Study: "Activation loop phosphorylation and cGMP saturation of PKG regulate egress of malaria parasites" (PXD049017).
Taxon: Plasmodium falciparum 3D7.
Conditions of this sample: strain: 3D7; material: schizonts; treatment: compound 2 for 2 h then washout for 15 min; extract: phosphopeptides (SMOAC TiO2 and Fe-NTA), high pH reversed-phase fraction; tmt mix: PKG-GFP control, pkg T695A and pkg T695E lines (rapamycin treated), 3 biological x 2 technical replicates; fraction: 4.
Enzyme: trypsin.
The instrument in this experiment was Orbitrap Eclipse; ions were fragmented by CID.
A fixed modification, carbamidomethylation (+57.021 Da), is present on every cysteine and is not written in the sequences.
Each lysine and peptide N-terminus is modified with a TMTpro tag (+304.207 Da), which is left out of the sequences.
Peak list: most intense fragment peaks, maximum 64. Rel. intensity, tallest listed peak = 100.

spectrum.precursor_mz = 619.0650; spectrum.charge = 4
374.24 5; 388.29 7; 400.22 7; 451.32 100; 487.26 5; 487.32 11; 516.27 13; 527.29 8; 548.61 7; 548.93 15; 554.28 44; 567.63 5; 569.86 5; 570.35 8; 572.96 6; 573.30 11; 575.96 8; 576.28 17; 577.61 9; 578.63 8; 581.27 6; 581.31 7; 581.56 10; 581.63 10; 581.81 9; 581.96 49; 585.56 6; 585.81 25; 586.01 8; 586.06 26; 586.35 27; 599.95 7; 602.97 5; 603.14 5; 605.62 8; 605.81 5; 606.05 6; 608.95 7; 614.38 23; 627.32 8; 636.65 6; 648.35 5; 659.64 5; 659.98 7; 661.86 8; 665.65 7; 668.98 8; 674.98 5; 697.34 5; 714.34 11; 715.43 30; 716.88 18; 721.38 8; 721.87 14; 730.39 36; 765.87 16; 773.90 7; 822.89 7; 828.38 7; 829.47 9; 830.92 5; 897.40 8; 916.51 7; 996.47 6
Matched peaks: y1+ +K at 451.32, y2+ +Y at 614.38, y3+ +T at 715.43, y4+ +N at 829.47, y8++ at 661.86, y9++ +H at 730.39, y9+++ at 487.26, b3+ +S(ph)IE at 714.34, b4+ +N at 828.38, b9++ at 697.34, b10++ +H at 765.87, b11++ +N at 822.89, b11+++ at 548.93, b14+++ +NTY at 674.98, y9-H2O++ at 721.38, y9-NH3++ at 721.87, b2-H3PO4+ at 487.32, b5-H2O+ at 897.40, b6-H3PO4+ at 916.51, b6-H2O+ at 996.47, b7-H3PO4++ at 527.29, b9-H3PO4++ at 648.35, b10-H3PO4++ at 716.88, b11-H3PO4++ at 773.90, b12-H3PO4++ at 830.92
Best candidate: S(ph)IENSVHLEHNNTYK
Est. probability: 99%
Mods: phosphorylation on S1 | Formula: C92[13C]14H168N25[15N]4O36P | Theoretical neutral mass: 2472.2295 Da | Precursor error: +0.5 ppm | Explained intensity: 47% | Bond coverage: 10 of 14 | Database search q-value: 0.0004 | Observed mass: 2472.231 Da